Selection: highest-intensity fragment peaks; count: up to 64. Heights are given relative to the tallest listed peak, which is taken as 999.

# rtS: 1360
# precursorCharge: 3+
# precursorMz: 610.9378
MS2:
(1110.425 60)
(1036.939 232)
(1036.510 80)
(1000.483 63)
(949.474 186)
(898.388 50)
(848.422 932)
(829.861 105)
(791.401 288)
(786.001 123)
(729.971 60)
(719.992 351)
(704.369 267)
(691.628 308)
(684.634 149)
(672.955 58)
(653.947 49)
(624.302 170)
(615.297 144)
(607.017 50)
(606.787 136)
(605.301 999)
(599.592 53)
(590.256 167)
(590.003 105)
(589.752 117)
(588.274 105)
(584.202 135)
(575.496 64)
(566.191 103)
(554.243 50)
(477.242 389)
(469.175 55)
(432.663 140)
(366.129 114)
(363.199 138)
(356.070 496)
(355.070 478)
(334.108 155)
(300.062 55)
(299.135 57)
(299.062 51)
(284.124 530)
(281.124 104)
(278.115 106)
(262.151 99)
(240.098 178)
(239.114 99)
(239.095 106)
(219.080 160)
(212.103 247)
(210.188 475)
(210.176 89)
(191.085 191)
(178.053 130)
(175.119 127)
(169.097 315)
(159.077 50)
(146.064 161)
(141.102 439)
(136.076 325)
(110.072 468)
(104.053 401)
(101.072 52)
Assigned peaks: y1 +R at 175.12, y2 +S at 262.15, y3 +T at 363.20, y4 +N at 477.24, y5 +Q at 605.30, y6 +V at 704.37, y7 +S at 791.40, y8 +G at 848.42, y9 +T at 949.47, y10 +S at 1036.51, y12^2+ +PN at 624.30, b2 +MS at 219.08, b3 +D at 334.11, b5 +YS at 584.20, y5-NH3 at 588.27, y12-H2O^2+ at 615.30, b5-H2O at 566.19, a2 at 191.09, int. TG at 159.08, int. PN at 212.10, int. SPN-H2O at 281.12, int. SPN at 299.14, int. SDY at 366.13, imm(Q) at 101.07, imm(M) at 104.05, imm(Y) at 136.08
Hits:
  MSDYSPNSTGSVQNTSR [0.99]
Modifications: none
Molecular formula: C72H115N23O31S
Calculated mass: 1829.7850 Da
Precursor error: +3.6 ppm
Source protein: 3'-5' RNA nuclease TATDN2 (TATDN2, Q93075)
Position in protein: 416-432
Protein's organism: Homo sapiens
Residues whose order the peaks leave open: M1-S2, Y4-S5, P6-N7

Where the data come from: The sample was sourced from Homo sapiens. Recorded for this sample: strain: U2OS; material: cells; method: Q Exactive HF; fraction: F2. The peptides result from digestion with trypsin. The experiment used HCD for fragmentation.